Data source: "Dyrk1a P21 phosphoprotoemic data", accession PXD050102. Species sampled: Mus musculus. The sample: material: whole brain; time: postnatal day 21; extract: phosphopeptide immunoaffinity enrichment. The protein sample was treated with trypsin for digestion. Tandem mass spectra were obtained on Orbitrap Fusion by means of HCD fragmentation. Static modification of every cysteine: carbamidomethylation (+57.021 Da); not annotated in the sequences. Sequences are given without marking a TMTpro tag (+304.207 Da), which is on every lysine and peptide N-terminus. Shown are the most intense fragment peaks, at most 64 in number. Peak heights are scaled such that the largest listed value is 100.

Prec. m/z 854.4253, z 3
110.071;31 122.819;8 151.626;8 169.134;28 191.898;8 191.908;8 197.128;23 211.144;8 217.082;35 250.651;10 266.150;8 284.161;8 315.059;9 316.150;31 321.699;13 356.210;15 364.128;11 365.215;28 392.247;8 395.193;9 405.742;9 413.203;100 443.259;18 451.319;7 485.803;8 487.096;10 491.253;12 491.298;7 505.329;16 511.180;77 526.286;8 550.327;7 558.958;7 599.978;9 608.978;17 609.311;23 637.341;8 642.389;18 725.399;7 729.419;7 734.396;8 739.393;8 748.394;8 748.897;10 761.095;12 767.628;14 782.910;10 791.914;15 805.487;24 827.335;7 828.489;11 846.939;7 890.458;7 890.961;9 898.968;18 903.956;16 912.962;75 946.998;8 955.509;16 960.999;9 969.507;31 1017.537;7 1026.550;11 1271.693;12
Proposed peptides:
  SLHSVGLTGDSHSQNILPVS(+79.97)E 99%
Mods: phosphorylation on S20 | Elemental formula: C100[13C]7H175N28[15N]2O40P | Mass error: +1.8 ppm | Share of listed intensity explained: 69% | Bonds covered: 14 of 20 | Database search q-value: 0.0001 | Source protein: G-protein coupled receptor 26 (Gpr26, Q8BZA7) | Organism: Mus musculus | Neutral mass: 2560.254 Da | Order taken from the database: L7-T8, G9-D10, S11-H12, Q14-N15, P18-V19, S20-E21
Fragment annotation: immonium H at 110.071, int(PV-CO) at 169.134, int(PV) at 197.128, int(LP) at 211.144, y2-H3PO4 at 217.082, y2 at 315.059, y3-H3PO4 at 316.150, b3 2+ at 321.699, b4-H2O 2+ at 356.210, int(PVS(+79.97)) at 364.128, b4 2+ at 365.215, b1 at 392.247, b5-H2O 2+ at 405.742, y4-H3PO4 at 413.203, b6 2+ at 443.259, b2 at 505.329, y4 at 511.180, y5-H3PO4 at 526.286, b8 2+ at 550.327, b3 at 642.389, b4 at 729.419, b12-H2O 2+ at 739.393, b12 2+ at 748.394, b12 2+ 13C at 748.897, b13-H2O 2+ at 782.910, b13 2+ at 791.914, b5 at 828.489, b14-H2O 2+ at 846.939, b15-H2O 2+ at 903.956, b15 2+ at 912.962, b16-NH3 2+ at 960.999, b16 2+ at 969.507, b17-NH3 2+ at 1017.537, b10 at 1271.693